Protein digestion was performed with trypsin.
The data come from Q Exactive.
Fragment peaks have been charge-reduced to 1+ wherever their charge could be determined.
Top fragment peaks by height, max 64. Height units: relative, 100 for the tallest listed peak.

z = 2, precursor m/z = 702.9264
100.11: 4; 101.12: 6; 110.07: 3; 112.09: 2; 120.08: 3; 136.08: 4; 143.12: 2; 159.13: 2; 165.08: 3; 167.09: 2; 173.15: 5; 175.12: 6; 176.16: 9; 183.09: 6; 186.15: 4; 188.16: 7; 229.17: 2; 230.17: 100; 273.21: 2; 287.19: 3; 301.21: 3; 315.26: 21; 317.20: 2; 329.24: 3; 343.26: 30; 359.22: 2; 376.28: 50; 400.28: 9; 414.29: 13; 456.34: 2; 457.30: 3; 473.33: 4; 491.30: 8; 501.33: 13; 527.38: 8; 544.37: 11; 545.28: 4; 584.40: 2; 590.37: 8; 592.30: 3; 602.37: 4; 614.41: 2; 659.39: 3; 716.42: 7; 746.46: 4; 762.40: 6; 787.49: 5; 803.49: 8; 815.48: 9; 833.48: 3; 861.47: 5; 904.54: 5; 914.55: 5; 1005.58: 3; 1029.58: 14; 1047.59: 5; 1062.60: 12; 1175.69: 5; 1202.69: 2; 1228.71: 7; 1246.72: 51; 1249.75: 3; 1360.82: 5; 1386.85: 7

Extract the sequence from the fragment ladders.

With a charge of 2+, the precursor at m/z 702.9264 amounts to 1403.838 Da as a neutral molecule.

Reading from the C-terminal end, the y series starts at water plus a proton (19.018):
y1 376.28: +357.26 = K(+229.16)
y2 491.30: +115.02 = D
y3 590.37: +99.07 = V
y? 746.46: +156.09 = a gap that may be R, or G + V (this step gives no order)
y? 803.49: +57.03 = G
y? 904.54: +101.05 = T
y? 1005.58: +101.04 = T
y? 1062.60: +57.02 = G
Last y -> MH+ (whole peptide): 342.25 = L/I with the terminal +229.16

b ions, from the N-terminus, starting at a proton (1.007):
b1 343.26: +342.25 = L/I with the terminal +229.16
b2 400.28: +57.02 = G
b3 501.33: +101.05 = T
b4 602.37: +101.04 = T
b5 659.39: +57.02 = G
b6 716.42: +57.03 = G
b7 815.48: +99.06 = V
b8 914.55: +99.07 = V
b9 1029.58: +115.03 = D
From the last b ion to the whole peptide (MH+, less water): 357.25 = K(+229.16)

The match is the peptide [+229.1629]-LGTTGGVVDK[+229.1629]. Its calculated mass is 1403.839 Da. These steps cannot tell L from I.

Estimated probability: 99%
Assigned peaks:
m/z 230.17: intact tag
m/z 315.26: a1
m/z 343.26: b1
m/z 376.28: y1
m/z 400.28: b2
m/z 473.33: a3
m/z 491.30: y2
m/z 501.33: b3
m/z 590.37: y3
m/z 602.37: b4
m/z 659.39: b5
m/z 716.42: b6
m/z 746.46: y5
m/z 787.49: a7
m/z 803.49: y6
m/z 815.48: b7
m/z 904.54: y7
m/z 914.55: b8
m/z 1005.58: y8
m/z 1029.58: b9
m/z 1062.60: y9